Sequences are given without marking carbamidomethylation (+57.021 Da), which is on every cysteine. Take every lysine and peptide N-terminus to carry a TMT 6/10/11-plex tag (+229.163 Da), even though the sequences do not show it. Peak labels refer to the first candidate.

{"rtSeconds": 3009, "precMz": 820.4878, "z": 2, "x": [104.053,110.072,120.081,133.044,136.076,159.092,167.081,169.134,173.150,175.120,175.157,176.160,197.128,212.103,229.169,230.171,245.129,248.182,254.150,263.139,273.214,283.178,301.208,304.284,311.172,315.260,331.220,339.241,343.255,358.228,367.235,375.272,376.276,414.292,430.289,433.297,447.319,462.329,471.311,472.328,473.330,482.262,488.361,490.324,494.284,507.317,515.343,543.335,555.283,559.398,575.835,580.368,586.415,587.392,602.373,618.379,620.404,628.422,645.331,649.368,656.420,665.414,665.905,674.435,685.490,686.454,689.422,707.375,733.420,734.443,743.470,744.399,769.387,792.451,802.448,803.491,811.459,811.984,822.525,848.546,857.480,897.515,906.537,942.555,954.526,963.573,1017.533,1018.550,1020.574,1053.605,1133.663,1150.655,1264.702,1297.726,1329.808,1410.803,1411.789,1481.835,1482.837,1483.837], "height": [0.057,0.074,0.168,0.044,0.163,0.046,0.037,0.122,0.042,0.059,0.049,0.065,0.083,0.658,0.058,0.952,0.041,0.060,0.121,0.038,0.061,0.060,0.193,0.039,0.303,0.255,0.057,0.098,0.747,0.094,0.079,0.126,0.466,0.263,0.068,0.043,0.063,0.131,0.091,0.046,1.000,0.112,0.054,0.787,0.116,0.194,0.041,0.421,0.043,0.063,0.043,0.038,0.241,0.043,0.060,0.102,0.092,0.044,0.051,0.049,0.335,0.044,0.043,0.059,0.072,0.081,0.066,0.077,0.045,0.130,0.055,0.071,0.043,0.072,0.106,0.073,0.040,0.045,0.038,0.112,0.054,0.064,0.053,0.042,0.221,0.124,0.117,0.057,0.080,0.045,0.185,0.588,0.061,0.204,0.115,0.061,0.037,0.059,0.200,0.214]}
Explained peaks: 104.053 immonium M | 120.081 immonium F | 136.076 immonium Y | 230.171 intact tag | 254.150 PVG internal | 315.260 a1 | 343.255 b1 | 376.276 y1 | 462.329 a2 | 490.324 b2 | 507.317 y2 | 575.835 y8²⁺ | 620.404 y3 | 649.368 y9²⁺ | 686.454 b4 | 734.443 y4 | 743.470 b5 | 811.984 parent-NH3²⁺ | 897.515 y5 | 906.537 b6 | 954.526 y6 | 1020.574 b7 | 1053.605 y7 | 1133.663 b8 | 1150.655 y8 | 1264.702 b9 | 1297.726 y9
ID: LFPVGYNLMK
How sure: 99%
PTMs: only the fixed ones | Chemical formula: C73[13C]8H128N14[15N]2O17S | Monoisotopic mass: 1638.9573 Da | Matched intensity: 43% | Cleavages seen: 9 of 9 | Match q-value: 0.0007 | Precursor neutral mass: 1638.961 Da

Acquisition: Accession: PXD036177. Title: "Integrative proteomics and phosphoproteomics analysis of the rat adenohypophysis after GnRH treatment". The sample comes from Rattus norvegicus. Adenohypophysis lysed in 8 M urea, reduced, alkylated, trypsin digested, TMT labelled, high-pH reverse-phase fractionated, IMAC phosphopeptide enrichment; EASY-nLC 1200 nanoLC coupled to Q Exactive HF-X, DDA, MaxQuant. The sample: material: adenohypophysis; multiplexed conditions: negative control and GnRH (gonadorelin) treated. Proteins were cut into peptides with trypsin. Acquired with HCD fragmentation.